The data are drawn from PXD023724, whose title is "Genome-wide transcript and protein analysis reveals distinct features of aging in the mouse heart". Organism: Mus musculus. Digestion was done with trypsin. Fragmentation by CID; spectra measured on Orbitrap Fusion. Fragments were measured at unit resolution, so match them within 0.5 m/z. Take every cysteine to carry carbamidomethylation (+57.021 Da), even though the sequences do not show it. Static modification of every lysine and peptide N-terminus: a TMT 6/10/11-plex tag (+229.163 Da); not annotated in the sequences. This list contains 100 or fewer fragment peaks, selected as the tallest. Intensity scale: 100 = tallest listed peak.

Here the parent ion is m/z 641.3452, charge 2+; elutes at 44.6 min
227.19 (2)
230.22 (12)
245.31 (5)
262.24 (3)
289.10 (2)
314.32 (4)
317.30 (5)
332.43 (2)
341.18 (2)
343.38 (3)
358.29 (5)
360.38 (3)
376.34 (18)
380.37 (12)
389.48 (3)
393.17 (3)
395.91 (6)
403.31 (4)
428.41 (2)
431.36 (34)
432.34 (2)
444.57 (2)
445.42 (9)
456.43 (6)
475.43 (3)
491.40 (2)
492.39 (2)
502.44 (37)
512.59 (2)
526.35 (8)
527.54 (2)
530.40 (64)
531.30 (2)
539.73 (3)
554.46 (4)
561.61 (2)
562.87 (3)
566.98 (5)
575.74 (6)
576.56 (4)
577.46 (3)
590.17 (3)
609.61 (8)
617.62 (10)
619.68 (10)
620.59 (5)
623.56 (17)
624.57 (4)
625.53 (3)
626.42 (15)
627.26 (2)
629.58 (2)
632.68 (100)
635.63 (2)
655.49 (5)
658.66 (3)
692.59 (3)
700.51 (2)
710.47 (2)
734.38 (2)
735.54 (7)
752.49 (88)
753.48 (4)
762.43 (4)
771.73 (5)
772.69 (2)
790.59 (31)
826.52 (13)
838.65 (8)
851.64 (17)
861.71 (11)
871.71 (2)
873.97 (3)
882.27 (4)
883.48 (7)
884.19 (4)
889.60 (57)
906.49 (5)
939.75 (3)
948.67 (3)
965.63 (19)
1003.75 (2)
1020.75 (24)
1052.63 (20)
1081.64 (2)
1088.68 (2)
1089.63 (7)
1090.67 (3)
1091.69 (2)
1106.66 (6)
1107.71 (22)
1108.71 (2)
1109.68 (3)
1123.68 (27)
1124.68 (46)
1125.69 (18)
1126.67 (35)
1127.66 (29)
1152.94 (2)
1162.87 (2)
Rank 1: SNVPYVMSR (confidence 99%)
Modifications: only the fixed ones
Molecular formula: C53[13C]4H93N14[15N]O16S
Mass error: +0.7 ppm
Protein: Acetyl-CoA acetyltransferase, mitochondrial (Acat1, Q8QZT1)
Residues: 154-162
Neutral mass: 1280.676 Da
Residues whose order the peaks leave open: none
Marked peaks:
632.68 precursor-H2O²⁺
752.49 y6
530.40 b3
889.60 b6
502.44 a3
431.36 b2
790.59 b5
1020.75 b7
1107.71 b8
965.63 y8
376.34 y3-NH3
851.64 y7
1089.63 b8-H2O
735.54 y6-NH3
655.49 y5
317.30 b1
245.31 y2-NH3
403.31 a2
753.48 y6+i
262.24 y2
948.67 y8-NH3
1108.71 b8+i
432.34 b2+i
531.30 b3+i